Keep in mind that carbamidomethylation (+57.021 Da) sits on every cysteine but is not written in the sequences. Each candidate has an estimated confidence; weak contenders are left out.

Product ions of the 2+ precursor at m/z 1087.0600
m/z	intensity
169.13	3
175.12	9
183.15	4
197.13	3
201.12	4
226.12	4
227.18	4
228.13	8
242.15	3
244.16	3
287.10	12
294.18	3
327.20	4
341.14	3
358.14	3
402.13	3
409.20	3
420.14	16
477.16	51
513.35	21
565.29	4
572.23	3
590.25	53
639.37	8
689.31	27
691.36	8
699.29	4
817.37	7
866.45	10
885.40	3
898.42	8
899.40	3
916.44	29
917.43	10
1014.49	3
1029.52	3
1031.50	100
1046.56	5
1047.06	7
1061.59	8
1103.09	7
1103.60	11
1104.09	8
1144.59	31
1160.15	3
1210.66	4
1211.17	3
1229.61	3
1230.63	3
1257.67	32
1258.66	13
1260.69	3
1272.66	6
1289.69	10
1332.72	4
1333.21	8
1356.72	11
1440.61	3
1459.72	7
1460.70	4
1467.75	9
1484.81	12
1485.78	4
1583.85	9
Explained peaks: 226.12 internal PQ, 227.18 internal II, 228.13 internal VQ, 287.10 b2-18, 327.20 internal VQV, 341.14 internal PQD, 402.13 b3-18, 420.14 b3, 477.16 b4, 572.23 b5-18, 590.25 b5, 689.31 b6, 691.36 y7, 817.37 b7, 898.42 b8-18, 899.40 b8-17, 916.44 b8, 917.43 y9-17, 1014.49 y10-17, 1029.52 b9, 1031.50 y10, 1144.59 y11, 1257.67 y12, 1356.72 y13, 1467.75 y14-17, 1484.81 y14, 1583.85 y15
Shortlist:
1. [+42.0106]-DFDGLVQVIIPQDESAASVK: fairly high
PTMs: acetylation on the N-terminus | Precursor mass error: +4.8 ppm | Backbone bonds with an ion: 9 of 19

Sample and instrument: The sample analysed here came from Homo sapiens. The peptides come from proteins digested with trypsin. Spectra were acquired by HCD fragmentation.